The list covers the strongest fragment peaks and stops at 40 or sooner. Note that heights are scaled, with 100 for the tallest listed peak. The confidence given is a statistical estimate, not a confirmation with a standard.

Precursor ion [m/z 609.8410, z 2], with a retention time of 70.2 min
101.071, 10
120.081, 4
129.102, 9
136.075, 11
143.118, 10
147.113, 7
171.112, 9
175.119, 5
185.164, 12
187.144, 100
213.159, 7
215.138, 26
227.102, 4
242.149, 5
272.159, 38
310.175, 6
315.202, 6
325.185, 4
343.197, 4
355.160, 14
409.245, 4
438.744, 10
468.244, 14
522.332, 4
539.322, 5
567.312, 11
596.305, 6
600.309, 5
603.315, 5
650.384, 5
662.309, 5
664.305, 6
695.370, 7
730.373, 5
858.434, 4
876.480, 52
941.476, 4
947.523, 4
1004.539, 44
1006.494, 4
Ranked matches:
1. TLGAPEQLVYK: almost certain
Molecular formula: C56H91N13O17
Calculated mass: 1217.6656 Da
Error: +1.5 ppm
Matched intensity: 88%
Backbone bonds with an ion: 8 of 10
Protein: NH(3)-dependent NAD(+) synthetase (nadE, Q9KMW1)
Species: Vibrio cholerae
Observed mass: 1217.667 Da
Order not fixed by the main ion series: T1-L2, P5-E6
Fragment ions: Imm-Q at 101.071; y1-H2O at 129.102; Imm-Y at 136.075; int LG-CO at 143.118; y1 at 147.113; int LG at 171.112; int LV-CO at 185.164; a2 at 187.144; int LV at 213.159; b2 at 215.138; int PE at 227.102; int QL at 242.149; b3 at 272.159; y2 at 310.175; a4 at 315.202; b4-H2O at 325.185; b4 at 343.197; int PEQ at 355.160; y3 at 409.245; y7++ at 438.744; int PEQL at 468.244; y4 at 522.332; int PEQLV at 567.312; y5 at 650.384; int PEQLVY at 730.373; y7 at 876.480; y8 at 947.523; y9 at 1004.539

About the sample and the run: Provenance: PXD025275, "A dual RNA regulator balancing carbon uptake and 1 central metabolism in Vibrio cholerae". Species of origin: Vibrio cholerae O1 biovar El Tor str. N16961. Co-immunoprecipitation proteomics to identify proteins binding the small protein VcdP in Vibrio cholerae. Wild-type cells carrying an empty vector control or a SPA-tagged VcdP over-expression plasmid were pulled down with anti-FLAG antibody, in three replicates each. The proteins were cleaved with trypsin. The measurements used Q Exactive Plus as the mass spectrometer and HCD for fragmentation.